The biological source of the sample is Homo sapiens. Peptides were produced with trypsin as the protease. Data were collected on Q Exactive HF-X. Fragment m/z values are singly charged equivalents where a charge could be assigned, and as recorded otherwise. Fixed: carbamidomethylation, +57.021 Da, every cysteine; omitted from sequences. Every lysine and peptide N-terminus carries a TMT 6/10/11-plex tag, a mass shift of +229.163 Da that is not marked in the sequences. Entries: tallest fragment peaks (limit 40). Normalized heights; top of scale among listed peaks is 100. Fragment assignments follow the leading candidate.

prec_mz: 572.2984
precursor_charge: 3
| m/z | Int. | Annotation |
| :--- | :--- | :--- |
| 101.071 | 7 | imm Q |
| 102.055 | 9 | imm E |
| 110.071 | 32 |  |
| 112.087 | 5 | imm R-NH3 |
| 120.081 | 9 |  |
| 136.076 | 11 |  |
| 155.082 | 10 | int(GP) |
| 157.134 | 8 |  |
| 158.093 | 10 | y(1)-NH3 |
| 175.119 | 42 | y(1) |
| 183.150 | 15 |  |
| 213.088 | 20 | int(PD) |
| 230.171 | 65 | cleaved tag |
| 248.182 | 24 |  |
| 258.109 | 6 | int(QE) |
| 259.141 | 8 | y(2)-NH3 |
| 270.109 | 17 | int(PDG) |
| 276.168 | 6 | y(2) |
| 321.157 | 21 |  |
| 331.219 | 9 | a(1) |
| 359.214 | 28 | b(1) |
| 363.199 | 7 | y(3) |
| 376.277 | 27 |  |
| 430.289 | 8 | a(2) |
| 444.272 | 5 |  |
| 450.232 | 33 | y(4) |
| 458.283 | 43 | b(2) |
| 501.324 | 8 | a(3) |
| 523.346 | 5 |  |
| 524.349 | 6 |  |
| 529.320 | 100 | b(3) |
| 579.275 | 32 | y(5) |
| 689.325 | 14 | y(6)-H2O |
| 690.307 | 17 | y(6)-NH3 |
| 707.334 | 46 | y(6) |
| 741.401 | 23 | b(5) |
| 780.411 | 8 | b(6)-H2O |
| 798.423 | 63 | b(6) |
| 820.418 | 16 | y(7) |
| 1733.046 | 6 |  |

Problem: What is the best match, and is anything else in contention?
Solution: EVAPDGPLQESSTR, 0.99

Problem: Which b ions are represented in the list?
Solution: b1, b2, b3, b5 and b6.

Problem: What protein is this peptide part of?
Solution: FK506-binding protein 15 (FKBP15, Q5T1M5), residues 1082 to 1095.

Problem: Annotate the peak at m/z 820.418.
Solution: The ion observed at m/z 820.418 is y(7). It represents the last 7 residues (LQESSTR), charge 1+.